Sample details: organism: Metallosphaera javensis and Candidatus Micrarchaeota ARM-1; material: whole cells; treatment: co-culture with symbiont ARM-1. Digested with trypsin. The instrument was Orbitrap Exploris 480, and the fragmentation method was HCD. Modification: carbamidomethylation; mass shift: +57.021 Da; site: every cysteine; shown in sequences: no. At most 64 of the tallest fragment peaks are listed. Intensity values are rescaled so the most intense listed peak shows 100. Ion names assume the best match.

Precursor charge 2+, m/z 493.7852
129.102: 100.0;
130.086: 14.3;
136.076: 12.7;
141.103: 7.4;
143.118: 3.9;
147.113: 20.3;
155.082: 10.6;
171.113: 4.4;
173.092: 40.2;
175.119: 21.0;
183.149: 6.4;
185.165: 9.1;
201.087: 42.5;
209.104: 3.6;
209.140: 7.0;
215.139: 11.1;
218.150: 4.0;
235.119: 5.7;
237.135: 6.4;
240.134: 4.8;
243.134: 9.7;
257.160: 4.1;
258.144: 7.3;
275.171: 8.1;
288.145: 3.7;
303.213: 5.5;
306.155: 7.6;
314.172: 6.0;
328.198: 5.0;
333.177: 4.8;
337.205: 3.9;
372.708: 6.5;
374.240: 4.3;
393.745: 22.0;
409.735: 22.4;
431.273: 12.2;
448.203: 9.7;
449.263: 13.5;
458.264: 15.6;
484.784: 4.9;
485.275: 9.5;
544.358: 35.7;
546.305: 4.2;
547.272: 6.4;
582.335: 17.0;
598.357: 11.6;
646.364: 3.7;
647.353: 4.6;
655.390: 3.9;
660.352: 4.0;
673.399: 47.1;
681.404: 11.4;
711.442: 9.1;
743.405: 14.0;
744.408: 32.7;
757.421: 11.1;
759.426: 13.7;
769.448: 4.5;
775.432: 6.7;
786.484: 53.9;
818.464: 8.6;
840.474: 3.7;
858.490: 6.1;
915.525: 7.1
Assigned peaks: {"y(1) +R": 175.119, "y(2) +K": 303.213, "y(3) +Q": 431.273, "y(4) +L": 544.358, "y(5) +E": 673.399, "y(5)^2": 337.205, "y(6) +L": 786.484, "y(6)^2": 393.745, "y(7) +E": 915.525, "y(7)^2": 458.264, "b(2) +AE": 201.087, "b(3) +L": 314.172, "y(5)-H2O": 655.390, "y(5)-H2O^2": 328.198, "y(7)-H2O^2": 449.263, "a(2)": 173.092, "precursor-H2O^2": 484.784, "precursor-NH3^2": 485.275, "internal EL-CO": 215.139, "internal EL": 243.134, "internal QK": 257.160}
Best hit: AELELQKR (prob. 0.99)
Precursor mass error: +0.2 ppm
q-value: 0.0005
Precursor neutral mass: 985.556 Da
Residues whose order the peaks leave open: none